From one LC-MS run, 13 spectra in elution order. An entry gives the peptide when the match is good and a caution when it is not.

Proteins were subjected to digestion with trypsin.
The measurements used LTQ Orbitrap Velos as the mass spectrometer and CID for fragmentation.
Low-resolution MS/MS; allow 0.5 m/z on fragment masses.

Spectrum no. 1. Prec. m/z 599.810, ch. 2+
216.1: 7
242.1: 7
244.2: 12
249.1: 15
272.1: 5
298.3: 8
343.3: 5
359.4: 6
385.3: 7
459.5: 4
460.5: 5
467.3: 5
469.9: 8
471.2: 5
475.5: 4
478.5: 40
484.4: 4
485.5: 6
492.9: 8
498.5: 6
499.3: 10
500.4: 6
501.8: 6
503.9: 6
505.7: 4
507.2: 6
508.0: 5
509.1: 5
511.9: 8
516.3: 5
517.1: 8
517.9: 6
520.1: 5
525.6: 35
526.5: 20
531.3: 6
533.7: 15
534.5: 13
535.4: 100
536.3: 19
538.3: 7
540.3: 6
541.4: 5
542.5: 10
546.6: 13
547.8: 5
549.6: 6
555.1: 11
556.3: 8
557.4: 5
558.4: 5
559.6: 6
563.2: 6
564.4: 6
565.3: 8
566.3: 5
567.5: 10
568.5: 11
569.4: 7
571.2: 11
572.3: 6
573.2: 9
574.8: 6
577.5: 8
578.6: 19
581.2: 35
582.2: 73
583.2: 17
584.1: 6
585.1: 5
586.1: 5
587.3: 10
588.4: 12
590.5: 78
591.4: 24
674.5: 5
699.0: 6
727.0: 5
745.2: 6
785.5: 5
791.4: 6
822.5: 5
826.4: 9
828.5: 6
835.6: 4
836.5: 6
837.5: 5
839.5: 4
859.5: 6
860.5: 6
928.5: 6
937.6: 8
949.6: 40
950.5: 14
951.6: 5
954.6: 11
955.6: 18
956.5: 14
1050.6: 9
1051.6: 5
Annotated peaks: y2 +PK 244.2, y8 859.5, y10(2+) +PL 535.4, b6 582.2, b9 +GSI 839.5, b6-NH3 565.3, b9-NH3 822.5, b10 or y9-H2O 954.6, precursor-H2O(2+) 590.5, b6 iso1 583.2
Matches:
* GAPLNEGSIDPK at M+1 | very likely
Intensity explained: 28%
Backbone bonds with an ion: 5 of 11

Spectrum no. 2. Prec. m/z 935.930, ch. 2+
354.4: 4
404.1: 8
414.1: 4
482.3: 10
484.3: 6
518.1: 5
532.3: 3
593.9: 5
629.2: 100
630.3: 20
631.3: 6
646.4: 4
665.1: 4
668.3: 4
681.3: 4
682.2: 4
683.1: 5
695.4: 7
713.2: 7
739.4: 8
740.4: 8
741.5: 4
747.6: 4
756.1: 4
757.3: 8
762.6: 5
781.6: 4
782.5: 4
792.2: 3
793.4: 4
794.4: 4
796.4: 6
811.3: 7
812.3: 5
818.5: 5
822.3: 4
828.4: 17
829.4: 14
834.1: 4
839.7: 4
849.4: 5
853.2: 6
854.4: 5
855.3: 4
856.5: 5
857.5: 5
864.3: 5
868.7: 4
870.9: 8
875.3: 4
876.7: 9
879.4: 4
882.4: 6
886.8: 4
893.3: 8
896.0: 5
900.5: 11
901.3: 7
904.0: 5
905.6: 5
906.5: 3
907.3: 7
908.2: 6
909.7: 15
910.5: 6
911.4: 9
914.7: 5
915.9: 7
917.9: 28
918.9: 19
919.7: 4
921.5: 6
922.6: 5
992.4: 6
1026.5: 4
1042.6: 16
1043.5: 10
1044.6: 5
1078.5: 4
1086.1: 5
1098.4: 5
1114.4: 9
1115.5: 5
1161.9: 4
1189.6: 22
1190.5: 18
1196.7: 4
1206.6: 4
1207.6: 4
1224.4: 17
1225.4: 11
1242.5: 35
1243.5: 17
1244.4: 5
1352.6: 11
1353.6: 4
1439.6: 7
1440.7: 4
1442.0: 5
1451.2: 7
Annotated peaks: y4 532.3, y5 +P 629.2, y6 +Q 757.3, y7 +A 828.4, y9 +VD 1042.6, y10 +F 1189.6, y11 +Y 1352.6, b6 682.2, b10 1114.4, b11 +Q 1242.5, y6-H2O 739.4, b4-H2O 414.1, b6-NH3 665.1, b8-NH3 911.4, b9-NH3 1026.5, b11-H2O 1224.4, a8 900.5, y5 iso1 630.3, b10 iso1 1115.5, y10 iso1 1190.5, b11 iso1 1243.5, y11 iso1 1353.6
Matches:
* SQSESYFVDAQPQQKE | near certain
Intensity explained: 42%
Backbone bonds with an ion: 7 of 15
Termini: one end was not made by the enzyme

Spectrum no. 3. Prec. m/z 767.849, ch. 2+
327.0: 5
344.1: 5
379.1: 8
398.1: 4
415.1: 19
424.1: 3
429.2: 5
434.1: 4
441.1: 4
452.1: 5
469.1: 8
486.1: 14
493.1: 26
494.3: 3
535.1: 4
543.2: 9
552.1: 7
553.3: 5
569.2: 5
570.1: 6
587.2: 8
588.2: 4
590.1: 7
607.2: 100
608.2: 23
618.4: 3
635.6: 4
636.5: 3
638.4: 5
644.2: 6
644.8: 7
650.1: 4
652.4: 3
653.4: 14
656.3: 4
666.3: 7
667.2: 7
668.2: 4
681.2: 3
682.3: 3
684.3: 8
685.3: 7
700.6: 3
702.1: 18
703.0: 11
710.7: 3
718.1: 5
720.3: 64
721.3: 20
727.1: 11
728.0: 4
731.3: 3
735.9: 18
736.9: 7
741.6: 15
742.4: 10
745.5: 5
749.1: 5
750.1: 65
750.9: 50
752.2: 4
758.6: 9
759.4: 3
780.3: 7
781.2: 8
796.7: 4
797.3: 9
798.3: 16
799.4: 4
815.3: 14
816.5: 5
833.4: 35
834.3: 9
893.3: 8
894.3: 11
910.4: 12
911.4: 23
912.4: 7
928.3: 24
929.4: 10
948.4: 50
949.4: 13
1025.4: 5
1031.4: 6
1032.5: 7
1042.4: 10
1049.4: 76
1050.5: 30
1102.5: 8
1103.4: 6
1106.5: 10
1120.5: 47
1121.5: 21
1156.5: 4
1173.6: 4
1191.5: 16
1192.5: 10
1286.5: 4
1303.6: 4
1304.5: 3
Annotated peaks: y3 +M[+15.9949]GR 379.1, y4 +N 493.1, y5 +N 607.2, y6 +L 720.3, y7 +L 833.4, y8 +D 948.4, y9 +T 1049.4, y10 +A 1120.5, y11 +A 1191.5, y12(2+) +N 653.4, b3 +NDN 344.1, b4 +A 415.1, b5 +A 486.1, b6 +T 587.2, b8 +DL 815.3, b9 +L 928.3, b10 +N 1042.4, b11 +N 1156.5, b12 +M[+15.9949] 1303.6, y9-H2O 1031.4, y9-NH3 1032.5, y10-H2O 1102.5, y11-H2O 1173.6, b3-NH3 327.0, b4-NH3 398.1, b5-NH3 469.1, b6-H2O 569.2, b6-NH3 570.1, b7-H2O 684.3, b8-H2O 797.3, b8-NH3 798.3, b9-H2O 910.4, b9-NH3 911.4, b10-NH3 1025.4, b12-NH3 1286.5, precursor-H2O(2+) 758.6, y4 iso1 494.3, b6 iso1 588.2, y5 iso1 608.2, y6 iso1 721.3, b8-NH3 iso1 799.4, y7 iso1 834.3, b9-NH3 iso1 912.4, b9 iso1 929.4, y8 iso1 949.4, y9 iso1 1050.5, y10 iso1 1121.5, y11 iso1 1192.5, b12 iso1 1304.5
Matches:
* NDNAATDLLNNM[+15.9949]GR | near certain
Intensity explained: 66%
Backbone bonds with an ion: 11 of 13
Termini: one end was not made by the enzyme

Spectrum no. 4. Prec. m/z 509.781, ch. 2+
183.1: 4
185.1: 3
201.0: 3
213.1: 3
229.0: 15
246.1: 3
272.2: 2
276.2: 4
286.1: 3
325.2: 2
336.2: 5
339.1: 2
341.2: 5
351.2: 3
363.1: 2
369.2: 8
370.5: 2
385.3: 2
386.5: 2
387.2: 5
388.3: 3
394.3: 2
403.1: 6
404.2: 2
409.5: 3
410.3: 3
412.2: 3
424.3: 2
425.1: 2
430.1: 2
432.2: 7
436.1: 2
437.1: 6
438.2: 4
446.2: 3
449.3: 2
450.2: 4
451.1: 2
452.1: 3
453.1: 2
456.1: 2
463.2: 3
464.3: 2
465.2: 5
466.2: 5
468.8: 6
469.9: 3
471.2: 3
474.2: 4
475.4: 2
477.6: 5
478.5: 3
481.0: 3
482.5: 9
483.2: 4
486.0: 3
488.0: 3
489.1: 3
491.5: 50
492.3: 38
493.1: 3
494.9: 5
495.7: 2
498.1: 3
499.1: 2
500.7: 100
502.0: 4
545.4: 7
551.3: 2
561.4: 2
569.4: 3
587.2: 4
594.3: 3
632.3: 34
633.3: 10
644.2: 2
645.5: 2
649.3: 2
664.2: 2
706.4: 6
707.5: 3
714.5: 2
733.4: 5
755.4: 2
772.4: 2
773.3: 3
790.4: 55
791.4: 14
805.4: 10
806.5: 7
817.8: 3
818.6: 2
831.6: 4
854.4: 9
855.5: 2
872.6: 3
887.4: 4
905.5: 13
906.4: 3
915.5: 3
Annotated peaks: y2 +VK 246.1, y3 +W 432.2, y4 +I 545.4, y5 +S 632.3, y6 +T 733.4, y7 +G 790.4, y8 +N[+0.9840] 905.5, b2 +LN[+0.9840] 229.0, b3 +G 286.1, b4 +T 387.2, b5 +S 474.2, y7-H2O 772.4, b4-H2O 369.2, b6-H2O 569.4, b7-H2O 755.4, b8-H2O 854.4, precursor-H2O(2+) 500.7, y5 iso1 633.3, y7 iso1 791.4, y8 iso1 906.4
Matches:
* LN[+0.9840]GTSIWVK | near certain
Intensity explained: 47%
Backbone bonds with an ion: 7 of 8

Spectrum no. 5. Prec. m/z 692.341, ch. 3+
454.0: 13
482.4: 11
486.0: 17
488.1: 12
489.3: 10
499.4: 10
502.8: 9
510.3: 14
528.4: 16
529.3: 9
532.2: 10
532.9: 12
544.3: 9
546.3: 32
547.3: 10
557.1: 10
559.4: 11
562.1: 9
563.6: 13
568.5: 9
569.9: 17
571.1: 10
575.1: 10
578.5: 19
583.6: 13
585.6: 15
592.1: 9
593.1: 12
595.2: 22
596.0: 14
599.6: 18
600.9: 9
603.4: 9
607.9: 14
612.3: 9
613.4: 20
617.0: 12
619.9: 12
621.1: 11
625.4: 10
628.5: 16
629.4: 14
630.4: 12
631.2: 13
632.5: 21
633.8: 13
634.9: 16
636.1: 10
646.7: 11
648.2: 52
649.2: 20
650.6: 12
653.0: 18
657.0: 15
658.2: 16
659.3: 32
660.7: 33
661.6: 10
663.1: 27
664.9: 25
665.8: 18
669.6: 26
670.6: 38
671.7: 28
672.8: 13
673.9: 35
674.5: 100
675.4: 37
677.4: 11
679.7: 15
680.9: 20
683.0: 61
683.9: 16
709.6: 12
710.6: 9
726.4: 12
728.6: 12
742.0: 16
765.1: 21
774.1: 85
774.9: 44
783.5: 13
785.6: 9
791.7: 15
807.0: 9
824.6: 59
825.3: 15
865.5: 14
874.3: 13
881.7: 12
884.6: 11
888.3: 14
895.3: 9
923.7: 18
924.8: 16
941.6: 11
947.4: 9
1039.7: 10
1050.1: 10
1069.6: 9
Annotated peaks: y5 546.3, y6 +I 659.3, y12(2+) 660.7, y14(2+) +PE 774.1, y15(2+) +T 824.6, y17(2+) +VV 923.7, b6 625.4, b9(2+) +EEN 499.4, y5 iso1 547.3
Matches:
* VEVVTPEENM[+15.9949]GDVIGDLNK at M+1 | near certain
Intensity explained: 16%
Backbone bonds with an ion: 8 of 18

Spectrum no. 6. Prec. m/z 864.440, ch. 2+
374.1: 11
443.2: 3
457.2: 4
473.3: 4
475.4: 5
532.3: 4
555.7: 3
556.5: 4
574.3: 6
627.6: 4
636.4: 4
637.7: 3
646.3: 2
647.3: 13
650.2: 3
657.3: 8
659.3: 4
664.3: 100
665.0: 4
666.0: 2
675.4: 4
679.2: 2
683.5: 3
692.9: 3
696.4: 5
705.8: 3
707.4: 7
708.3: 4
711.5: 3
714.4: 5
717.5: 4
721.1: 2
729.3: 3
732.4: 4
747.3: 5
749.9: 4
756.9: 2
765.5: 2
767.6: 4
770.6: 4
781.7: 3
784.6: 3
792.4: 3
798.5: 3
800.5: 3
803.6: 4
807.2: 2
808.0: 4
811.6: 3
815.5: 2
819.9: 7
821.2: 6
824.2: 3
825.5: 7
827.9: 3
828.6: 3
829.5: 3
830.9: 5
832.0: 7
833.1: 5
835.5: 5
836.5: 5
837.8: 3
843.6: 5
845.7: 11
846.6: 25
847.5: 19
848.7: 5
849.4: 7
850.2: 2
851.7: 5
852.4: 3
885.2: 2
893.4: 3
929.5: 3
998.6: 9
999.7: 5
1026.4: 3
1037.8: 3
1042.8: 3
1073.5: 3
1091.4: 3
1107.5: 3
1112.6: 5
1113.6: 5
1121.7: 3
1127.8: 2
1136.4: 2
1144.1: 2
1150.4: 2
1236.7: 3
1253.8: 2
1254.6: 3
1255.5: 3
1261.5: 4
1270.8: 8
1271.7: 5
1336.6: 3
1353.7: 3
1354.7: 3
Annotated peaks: y3 +LNK 374.1, y4 +V 473.3, y5 +Y 636.4, y6 +A 707.4, y7 +Q 835.5, y8 +Y 998.6, y9 +N 1112.6, b4 457.2, b7 +GTN 729.3, b11 1254.6, b12 +V 1353.7, b7-H2O 711.5, b10-H2O 1073.5, y6 iso1 708.3, y8 iso1 999.7, b11 iso1 1255.5
Matches:
* LDVEGTNYQAYVLNK at M+1 | very likely
Intensity explained: 14%
Backbone bonds with an ion: 8 of 14

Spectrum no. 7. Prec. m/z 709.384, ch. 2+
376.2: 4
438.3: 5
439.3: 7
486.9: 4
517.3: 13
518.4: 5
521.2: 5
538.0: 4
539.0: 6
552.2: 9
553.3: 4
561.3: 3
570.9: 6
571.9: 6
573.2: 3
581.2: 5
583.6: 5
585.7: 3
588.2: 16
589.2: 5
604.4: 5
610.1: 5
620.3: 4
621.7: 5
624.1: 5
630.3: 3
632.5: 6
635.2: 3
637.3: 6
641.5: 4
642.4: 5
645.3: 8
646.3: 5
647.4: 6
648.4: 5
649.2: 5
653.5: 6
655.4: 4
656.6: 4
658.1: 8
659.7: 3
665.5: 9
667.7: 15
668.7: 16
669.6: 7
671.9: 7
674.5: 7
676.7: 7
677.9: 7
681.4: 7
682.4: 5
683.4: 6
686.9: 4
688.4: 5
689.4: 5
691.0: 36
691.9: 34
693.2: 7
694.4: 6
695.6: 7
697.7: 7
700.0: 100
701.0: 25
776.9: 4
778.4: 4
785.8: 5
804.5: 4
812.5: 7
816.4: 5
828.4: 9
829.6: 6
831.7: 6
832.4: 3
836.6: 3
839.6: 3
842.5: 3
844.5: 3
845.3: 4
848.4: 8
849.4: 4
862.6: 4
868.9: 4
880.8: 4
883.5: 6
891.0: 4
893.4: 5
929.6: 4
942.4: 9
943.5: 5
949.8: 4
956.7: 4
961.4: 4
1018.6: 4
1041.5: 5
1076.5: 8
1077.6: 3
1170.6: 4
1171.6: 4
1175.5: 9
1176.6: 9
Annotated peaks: y4 517.3, y5 +A 588.2, y7 +M[+15.9949]L 848.4, y8 +L 961.4, y9 +D 1076.5, y10 +V 1175.5, y11(2+) +I 645.3, b5-NH3 552.2, precursor-H2O(2+) 700.0, y4 iso1 518.4, b5-NH3 iso1 553.3, y5 iso1 589.2, y7 iso1 849.4, y9 iso1 1077.6, y10 iso1 1176.6
Matches:
* QIVDLM[+15.9949]LAEVNR at M+1 | very likely
Intensity explained: 28%
Backbone bonds with an ion: 7 of 11

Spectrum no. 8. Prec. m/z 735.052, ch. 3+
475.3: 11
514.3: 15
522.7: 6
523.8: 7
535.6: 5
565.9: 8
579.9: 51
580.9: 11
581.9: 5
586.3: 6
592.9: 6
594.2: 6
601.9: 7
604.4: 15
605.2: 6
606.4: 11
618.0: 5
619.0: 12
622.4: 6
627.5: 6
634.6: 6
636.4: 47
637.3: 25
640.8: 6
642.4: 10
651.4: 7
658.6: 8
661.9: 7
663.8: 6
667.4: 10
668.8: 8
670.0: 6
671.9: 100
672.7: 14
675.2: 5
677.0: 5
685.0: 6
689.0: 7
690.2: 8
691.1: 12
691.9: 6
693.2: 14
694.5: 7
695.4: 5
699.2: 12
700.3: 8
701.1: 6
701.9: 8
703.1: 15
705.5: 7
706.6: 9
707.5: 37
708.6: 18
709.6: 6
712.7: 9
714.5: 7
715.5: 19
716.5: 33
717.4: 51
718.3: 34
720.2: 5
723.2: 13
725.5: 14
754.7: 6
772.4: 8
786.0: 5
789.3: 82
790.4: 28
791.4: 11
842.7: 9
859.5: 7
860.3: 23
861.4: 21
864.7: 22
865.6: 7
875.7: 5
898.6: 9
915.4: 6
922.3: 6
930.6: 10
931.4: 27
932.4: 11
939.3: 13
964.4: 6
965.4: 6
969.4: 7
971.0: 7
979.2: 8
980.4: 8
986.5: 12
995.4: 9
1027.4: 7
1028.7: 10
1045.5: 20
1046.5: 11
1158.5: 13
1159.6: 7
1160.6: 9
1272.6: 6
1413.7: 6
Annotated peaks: y4 514.3, y6 +QF 789.3, y11(2+) 636.4, y12(2+) +A 671.9, y13 +A 1413.7, y13(2+) 707.5, y17(2+) 931.4, b6 675.2, y18-H2O(2+) 979.2, b9-NH3 915.4, y8-H2O or y19-H2O(2+) 1028.7
Matches:
* EVNGFKDAAAPGRTQFNKPR | long shot
* SIGPSYYYLNLEGVSIGNKK at M+1 | long shot
* SIGPSYYYLNLEGVSIGN[+0.9840]KK | long shot

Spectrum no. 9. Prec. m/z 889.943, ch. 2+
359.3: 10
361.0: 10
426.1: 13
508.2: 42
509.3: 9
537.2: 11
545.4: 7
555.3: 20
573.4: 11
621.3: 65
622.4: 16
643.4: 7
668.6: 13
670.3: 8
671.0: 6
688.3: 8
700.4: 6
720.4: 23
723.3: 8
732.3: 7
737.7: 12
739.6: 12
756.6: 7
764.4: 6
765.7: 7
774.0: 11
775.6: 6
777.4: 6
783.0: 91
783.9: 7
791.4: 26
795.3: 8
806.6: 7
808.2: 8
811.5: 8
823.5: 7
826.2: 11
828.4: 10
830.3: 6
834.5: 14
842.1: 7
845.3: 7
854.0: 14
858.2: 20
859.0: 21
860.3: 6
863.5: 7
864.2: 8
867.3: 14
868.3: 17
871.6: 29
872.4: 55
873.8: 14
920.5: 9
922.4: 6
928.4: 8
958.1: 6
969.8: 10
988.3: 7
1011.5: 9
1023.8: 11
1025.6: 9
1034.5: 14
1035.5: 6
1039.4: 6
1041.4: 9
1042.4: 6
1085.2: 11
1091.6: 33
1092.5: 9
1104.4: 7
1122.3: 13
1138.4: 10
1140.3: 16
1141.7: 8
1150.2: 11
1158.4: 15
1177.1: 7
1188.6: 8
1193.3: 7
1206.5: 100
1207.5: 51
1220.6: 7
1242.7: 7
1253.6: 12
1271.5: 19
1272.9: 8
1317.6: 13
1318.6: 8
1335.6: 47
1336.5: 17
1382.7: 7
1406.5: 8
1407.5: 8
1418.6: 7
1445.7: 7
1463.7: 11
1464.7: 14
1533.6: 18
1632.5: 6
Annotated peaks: y3 +DVK 361.0, y4 +F 508.2, y5 +I 621.3, y6 +V 720.4, y7 +A 791.4, y8 +E 920.5, y9 +N 1034.5, y10 +G 1091.6, y11 +N[+0.9840] 1206.5, y12 +E 1335.6, y13 +A 1406.5, y14 +G 1463.7, y14(2+) 732.3, y15(2+) +T 783.0, b7 688.3, b10 +GNE 988.3, b12 +AV 1158.4, b13 +I 1271.5, b14 +F 1418.6, b15 +D 1533.6, y11-H2O 1188.6, y14-H2O 1445.7, b5-H2O 426.1, b6-H2O 555.3, b7-H2O 670.3, b11-H2O 1041.4, b13-H2O 1253.6, y4 iso1 509.3, y5 iso1 622.4, y9 iso1 1035.5, y10 iso1 1092.5, y11 iso1 1207.5, y12 iso1 1336.5, y13 iso1 1407.5
Matches:
* TLTGAEN[+0.9840]GNEAVIFDVK | near certain
Intensity explained: 52%
Backbone bonds with an ion: 14 of 16

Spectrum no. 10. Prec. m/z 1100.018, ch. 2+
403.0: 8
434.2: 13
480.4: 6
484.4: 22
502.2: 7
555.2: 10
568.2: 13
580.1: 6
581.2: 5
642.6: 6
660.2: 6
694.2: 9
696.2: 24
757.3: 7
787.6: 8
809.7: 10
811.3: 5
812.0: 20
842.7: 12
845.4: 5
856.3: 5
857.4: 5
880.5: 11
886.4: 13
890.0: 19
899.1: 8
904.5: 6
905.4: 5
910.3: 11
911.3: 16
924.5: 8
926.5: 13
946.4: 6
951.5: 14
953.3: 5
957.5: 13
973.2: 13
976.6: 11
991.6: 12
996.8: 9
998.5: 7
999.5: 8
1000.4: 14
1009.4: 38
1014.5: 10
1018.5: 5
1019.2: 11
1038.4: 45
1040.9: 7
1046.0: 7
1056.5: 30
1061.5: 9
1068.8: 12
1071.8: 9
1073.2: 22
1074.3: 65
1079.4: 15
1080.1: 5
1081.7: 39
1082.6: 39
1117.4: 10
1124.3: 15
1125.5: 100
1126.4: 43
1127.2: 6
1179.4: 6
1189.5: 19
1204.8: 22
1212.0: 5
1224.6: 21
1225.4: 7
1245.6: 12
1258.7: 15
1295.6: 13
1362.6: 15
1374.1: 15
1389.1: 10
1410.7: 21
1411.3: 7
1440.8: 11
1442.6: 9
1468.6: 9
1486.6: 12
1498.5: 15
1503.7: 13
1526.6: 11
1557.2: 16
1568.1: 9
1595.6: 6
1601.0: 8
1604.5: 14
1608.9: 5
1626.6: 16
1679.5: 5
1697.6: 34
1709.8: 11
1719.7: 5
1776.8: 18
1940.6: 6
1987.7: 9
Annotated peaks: y4 480.4, y6 +TN[+0.9840] 696.2, y8 +DL 924.5, y9 +N 1038.4, y10 +S 1125.5, y11 +V 1224.6, y12 +A 1295.6, y13 +D 1410.7, y15 +TD 1626.6, y16 +A 1697.6, y17(2+) +V 899.1, y20(2+) +VTD 1056.5, b4 403.0, b5 +V 502.2, b9 904.5, b11 +AV 1074.3, b15 1503.7, b16 +T 1604.5, b17 +N[+0.9840] 1719.7, b18 +G 1776.8, b6-H2O 555.2, b9-H2O 886.4, b15-NH3 1486.6, y10 iso1 1126.4, y11 iso1 1225.4
Matches:
* SVTDVATDDAVSNDLTN[+0.9840]GYLK | near certain
Intensity explained: 39%
Backbone bonds with an ion: 14 of 20

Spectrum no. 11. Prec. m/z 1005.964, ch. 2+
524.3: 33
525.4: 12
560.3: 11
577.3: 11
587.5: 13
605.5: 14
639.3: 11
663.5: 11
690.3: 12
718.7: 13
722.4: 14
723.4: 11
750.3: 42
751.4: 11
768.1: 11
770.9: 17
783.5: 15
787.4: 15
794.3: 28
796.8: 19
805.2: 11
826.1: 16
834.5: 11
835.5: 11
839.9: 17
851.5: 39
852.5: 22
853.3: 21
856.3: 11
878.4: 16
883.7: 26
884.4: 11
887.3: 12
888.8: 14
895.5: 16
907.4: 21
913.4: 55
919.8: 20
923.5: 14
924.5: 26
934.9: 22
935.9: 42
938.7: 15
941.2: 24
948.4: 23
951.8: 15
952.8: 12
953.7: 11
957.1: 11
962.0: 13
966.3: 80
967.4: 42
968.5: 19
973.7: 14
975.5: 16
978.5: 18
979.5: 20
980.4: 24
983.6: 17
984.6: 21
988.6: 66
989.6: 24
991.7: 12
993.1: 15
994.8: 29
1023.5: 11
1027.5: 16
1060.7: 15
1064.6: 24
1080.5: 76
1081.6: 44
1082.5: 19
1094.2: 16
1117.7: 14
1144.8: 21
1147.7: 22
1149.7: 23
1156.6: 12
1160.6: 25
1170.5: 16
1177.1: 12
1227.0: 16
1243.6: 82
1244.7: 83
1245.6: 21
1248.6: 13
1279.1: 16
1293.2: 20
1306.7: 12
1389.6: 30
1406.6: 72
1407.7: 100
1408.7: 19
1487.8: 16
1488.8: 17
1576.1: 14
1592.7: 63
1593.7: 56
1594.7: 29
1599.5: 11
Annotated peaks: y4 524.3, y7 +GNV 794.3, y8 +G 851.5, y9 +N[+0.9840] 966.3, y10 +N 1080.5, y11 +Y 1243.6, y12 +Y 1406.6, y13 +W 1592.7, y13(2+) 796.8, b9 1160.6, b13 1487.8, y12-NH3 1389.6, b6-H2O 750.3, b7-H2O 913.4, b8-H2O 1027.5, a5 577.3, y4 iso1 525.4, b6-H2O iso1 751.4, y8 iso1 852.5, y9 iso1 967.4, y10 iso1 1081.6, b13 iso1 1488.8, y13 iso1 1593.7
Matches:
* FGTIWYYNN[+0.9840]GGNVETFK | near certain
Intensity explained: 37%
Backbone bonds with an ion: 8 of 16

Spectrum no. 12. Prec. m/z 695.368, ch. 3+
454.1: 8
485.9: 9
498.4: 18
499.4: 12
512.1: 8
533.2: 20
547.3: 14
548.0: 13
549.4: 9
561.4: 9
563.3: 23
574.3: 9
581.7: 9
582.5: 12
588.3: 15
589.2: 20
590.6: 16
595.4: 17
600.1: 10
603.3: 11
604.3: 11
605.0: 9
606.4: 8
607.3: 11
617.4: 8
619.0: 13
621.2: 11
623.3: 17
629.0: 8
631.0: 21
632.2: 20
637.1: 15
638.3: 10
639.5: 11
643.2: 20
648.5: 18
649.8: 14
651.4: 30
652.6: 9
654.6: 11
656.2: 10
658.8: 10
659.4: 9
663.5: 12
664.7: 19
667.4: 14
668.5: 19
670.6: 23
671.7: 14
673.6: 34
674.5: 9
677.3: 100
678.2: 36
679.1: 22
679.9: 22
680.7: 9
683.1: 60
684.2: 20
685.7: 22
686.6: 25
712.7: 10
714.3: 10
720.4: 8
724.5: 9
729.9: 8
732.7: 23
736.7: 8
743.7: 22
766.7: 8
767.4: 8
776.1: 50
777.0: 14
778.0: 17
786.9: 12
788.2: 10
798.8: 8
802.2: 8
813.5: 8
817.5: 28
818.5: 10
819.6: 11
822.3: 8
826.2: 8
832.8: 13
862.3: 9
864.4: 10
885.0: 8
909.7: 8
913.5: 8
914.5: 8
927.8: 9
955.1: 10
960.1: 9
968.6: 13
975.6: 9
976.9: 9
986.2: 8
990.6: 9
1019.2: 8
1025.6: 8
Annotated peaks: y4 498.4, y6 +GD 670.6, y7 +M[+15.9949] 817.5, y11(2+) 654.6, y12(2+) +G 683.1, y13(2+) +V 732.7, y14(2+) +S 776.1, b5 533.2, b10 990.6, y8-NH3 913.5, y7 iso1 818.5
Matches:
* AANYLSVGTLYLM[+15.9949]GDPLLR at M+1 | very likely
Intensity explained: 18%
Backbone bonds with an ion: 8 of 18

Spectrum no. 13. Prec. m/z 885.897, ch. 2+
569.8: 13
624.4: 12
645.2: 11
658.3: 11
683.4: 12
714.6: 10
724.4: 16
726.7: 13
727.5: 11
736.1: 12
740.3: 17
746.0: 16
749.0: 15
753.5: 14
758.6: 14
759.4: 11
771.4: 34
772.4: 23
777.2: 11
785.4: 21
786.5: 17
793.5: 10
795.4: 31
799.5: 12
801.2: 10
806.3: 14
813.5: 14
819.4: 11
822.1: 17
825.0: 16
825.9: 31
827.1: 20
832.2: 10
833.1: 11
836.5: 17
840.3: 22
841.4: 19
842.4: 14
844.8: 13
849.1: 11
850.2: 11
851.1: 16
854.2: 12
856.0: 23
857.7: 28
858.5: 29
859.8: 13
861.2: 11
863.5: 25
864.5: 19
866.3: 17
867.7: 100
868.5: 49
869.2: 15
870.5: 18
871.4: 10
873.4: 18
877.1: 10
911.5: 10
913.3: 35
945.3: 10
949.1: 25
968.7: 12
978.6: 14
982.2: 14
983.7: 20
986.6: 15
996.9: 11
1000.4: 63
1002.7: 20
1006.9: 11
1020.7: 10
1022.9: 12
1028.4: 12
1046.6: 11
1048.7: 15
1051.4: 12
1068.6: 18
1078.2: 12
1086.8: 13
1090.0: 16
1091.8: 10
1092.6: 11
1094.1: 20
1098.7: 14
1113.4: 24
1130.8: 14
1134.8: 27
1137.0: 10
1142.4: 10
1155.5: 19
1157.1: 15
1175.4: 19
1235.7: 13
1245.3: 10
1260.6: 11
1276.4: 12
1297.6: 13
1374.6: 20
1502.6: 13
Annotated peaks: y7 825.9, y8 +S 913.3, y9 +S 1000.4, y10 +L 1113.4, y11 +F 1260.6, b5 658.3, b6 +L 771.4, b8 +SS 945.3, b10 +TE 1175.4, b12 +AQ 1374.6, b13 +Q 1502.6, b7-H2O 840.3, b9-H2O 1028.4, precursor-H2O(2+) 877.1, y7 iso1 827.1
Matches:
* FESFFLSSTEAQQSY | near certain
Intensity explained: 20%
Backbone bonds with an ion: 8 of 14
Termini: one end was not made by the enzyme